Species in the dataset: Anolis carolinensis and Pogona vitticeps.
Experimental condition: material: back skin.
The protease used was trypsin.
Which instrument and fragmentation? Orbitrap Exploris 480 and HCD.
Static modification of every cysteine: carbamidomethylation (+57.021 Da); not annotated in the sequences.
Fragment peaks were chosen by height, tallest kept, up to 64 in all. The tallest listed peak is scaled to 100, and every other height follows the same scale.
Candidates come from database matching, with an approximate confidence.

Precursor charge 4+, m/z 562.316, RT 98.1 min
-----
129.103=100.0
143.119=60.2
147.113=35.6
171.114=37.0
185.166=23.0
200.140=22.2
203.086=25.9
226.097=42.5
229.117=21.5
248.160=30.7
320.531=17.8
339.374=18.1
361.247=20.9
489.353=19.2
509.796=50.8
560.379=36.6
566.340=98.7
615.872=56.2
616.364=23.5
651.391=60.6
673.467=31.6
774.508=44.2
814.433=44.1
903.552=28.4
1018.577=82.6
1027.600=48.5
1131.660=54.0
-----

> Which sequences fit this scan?
VKNLTEEMAVLDETIAKLTK, 0.99

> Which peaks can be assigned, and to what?
y1 147.113, y2 248.160, y3 361.247, y5 560.379, y6 673.467, y7 774.508, y8 903.552, y9 1018.577, y9^2 509.796, y10 1131.660, y10^2 566.340, y11^2 615.872, y12^2 651.391, b7 814.433, y1-18 129.103, internal AV-28 143.119, internal AV 171.114, internal AK 200.140, internal MA 203.086, internal LD 229.117

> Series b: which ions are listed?
b7.

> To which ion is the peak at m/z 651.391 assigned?
m/z 651.391: y12^2, the last 12 residues (AVLDETIAKLTK), charge 2+.

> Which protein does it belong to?
Myosin-1B (LOC110075079, A0A6J0T6D9, Pogona vitticeps), residues 981 to 1000; the same sequence is also encoded elsewhere (other genes: 2).